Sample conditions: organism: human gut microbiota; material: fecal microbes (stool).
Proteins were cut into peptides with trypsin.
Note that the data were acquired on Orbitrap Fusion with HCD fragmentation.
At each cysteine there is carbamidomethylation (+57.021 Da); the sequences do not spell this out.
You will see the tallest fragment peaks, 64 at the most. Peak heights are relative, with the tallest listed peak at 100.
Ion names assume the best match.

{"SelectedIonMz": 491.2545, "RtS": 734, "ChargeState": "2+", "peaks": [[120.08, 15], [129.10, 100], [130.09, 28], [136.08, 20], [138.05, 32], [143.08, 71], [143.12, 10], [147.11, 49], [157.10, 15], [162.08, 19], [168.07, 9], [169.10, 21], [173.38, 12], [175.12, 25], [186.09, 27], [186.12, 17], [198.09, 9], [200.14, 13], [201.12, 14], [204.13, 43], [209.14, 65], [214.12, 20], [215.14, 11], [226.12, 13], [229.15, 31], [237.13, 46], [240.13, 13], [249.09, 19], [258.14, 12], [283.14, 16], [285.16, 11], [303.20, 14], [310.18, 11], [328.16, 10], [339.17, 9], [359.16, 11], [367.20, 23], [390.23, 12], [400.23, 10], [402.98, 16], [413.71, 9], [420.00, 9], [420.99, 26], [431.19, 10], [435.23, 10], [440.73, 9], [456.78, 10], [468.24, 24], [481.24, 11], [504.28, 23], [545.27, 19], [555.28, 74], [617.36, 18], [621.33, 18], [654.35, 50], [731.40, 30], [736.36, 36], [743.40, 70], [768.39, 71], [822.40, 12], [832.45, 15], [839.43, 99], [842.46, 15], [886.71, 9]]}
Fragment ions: 129.10 -> y1-H2O, 130.09 -> y1-NH3, 136.08 -> imm(Y), 143.08 -> b2, 147.11 -> y1, 186.12 -> a3, 214.12 -> b3, 285.16 -> ANV internal, 310.18 -> y2, 328.16 -> b4, 367.20 -> y3, 468.24 -> y4, 555.28 -> y5, 654.35 -> y6, 768.39 -> y7, 822.40 -> y8-NH3, 839.43 -> y8
First choice: AAANVSTGYK
Confidence: high
Elemental formula: C42H68N12O15
Calculated mass: 980.4927 Da
Precursor mass error: +1.8 ppm
Share of listed intensity explained: 43%
Bond coverage: 8 of 9
Precursor neutral mass: 980.494 Da